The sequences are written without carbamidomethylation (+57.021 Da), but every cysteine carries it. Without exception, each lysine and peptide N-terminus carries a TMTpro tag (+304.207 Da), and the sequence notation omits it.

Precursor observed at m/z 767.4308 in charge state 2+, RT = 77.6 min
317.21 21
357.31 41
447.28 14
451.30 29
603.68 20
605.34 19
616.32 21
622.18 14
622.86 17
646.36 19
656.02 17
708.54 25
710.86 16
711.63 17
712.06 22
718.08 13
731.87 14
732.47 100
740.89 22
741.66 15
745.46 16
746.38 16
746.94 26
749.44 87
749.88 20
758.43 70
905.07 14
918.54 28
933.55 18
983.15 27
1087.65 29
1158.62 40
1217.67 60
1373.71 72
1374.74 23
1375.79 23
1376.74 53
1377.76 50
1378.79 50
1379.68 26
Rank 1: AAGTLAEALDAAR
Est. probability: 0.99
Theoretical neutral mass: 1532.8483 Da | Bonds covered: 6 of 12 | Source protein: N-formylglutamate deformylase (KY5_3792c, A0A291QAI3) | Position in protein: 282-294 | Order taken from the database: G3-T4, L5-A6, A8-D10, A11-R13
Ion assignments:
- 758.43: precursor-H2O++
- 1217.67: b10
- 1158.62: y12
- 1087.65: y11
- 918.54: b7
- 616.32: y6
- 317.21: y3
- 605.34: b4
- 745.46: y7
- 447.28: b2

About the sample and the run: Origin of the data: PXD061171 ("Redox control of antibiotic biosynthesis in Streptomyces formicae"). Organism: Streptomyces formicae. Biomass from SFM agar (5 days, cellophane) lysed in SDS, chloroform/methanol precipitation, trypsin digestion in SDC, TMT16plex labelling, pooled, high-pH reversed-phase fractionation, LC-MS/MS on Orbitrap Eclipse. Sample conditions: material: whole-cell biomass; medium: SFM agar; time: 5 days growth. The proteins were cleaved with trypsin. Acquisition: CID on Orbitrap Eclipse. Fragment masses are of low resolution, good to about 0.5 m/z.